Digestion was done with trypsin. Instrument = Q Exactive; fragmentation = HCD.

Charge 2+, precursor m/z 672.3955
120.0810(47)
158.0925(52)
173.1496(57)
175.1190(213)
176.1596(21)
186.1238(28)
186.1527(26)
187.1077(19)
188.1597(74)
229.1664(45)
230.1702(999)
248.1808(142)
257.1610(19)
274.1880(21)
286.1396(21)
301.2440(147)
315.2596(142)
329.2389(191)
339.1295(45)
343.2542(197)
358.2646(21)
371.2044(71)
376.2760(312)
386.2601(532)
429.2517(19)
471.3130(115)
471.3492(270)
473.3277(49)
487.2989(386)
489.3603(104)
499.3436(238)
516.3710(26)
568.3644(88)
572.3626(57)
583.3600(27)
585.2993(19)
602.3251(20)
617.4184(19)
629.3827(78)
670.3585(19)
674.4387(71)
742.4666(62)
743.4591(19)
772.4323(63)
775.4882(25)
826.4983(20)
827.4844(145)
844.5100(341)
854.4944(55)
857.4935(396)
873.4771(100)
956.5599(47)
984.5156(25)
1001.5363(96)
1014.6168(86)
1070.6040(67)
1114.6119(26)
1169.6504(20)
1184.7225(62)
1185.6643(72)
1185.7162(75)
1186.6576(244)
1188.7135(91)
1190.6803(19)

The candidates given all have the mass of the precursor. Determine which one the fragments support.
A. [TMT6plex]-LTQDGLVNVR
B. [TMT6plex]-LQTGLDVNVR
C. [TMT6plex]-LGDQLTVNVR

B ([TMT6plex]-LQTGLDVNVR). Per candidate, the matched b and y ions number 11 for A, 15 for B and 9 for C.

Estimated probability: 0.99
Explained peaks:
230.1702: whole tag
857.4935: b6
487.2989: y4
175.1190: y1
343.2542: b1
315.2596: a1
471.3130: b2
873.4771: y8
1001.5363: y9
629.3827: b4
371.2044: y3-NH3
1070.6040: b8
772.4323: y7
742.4666: b5
572.3626: b3
158.0925: y1-NH3
956.5599: b7
984.5156: y9-NH3
286.1396: internal GLD
274.1880: y2
602.3251: y5
257.1610: y2-NH3
585.2993: y5-NH3